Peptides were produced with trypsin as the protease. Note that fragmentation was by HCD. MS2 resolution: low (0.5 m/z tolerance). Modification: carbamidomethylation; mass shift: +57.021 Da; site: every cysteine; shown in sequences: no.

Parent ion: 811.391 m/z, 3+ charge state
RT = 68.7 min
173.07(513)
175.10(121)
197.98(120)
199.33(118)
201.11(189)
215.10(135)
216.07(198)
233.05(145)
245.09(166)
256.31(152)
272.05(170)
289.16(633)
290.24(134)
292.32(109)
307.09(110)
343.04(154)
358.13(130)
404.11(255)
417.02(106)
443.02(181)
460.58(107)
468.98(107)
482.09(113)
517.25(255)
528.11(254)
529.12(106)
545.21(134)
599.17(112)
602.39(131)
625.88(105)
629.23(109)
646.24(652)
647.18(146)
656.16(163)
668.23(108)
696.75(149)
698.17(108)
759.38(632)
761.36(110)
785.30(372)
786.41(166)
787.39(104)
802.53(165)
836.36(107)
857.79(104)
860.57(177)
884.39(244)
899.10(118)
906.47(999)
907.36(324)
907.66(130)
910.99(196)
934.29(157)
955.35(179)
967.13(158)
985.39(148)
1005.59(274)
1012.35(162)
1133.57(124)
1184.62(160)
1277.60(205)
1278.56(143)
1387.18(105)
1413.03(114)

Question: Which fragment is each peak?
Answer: 175.10 -> y1, 289.16 -> y2, 404.11 -> y3, 517.25 -> y4, 646.24 -> y5, 759.38 -> y6, 906.47 -> y7, 1005.59 -> y8, 1133.57 -> y9, 1277.60 -> y11, 201.11 -> b2, 599.17 -> b6, 985.39 -> b9, 629.23 -> y5-NH3, 173.07 -> a2, 647.18 -> y5 iso1, 907.36 -> y7 iso1, 1278.56 -> y11 iso1

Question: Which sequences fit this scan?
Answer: SLPGDEEQEVAGSQVFLEIDNR
P(correct): 99%

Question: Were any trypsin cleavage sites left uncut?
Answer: Count: 0.

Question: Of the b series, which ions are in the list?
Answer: b2, b6 and b9.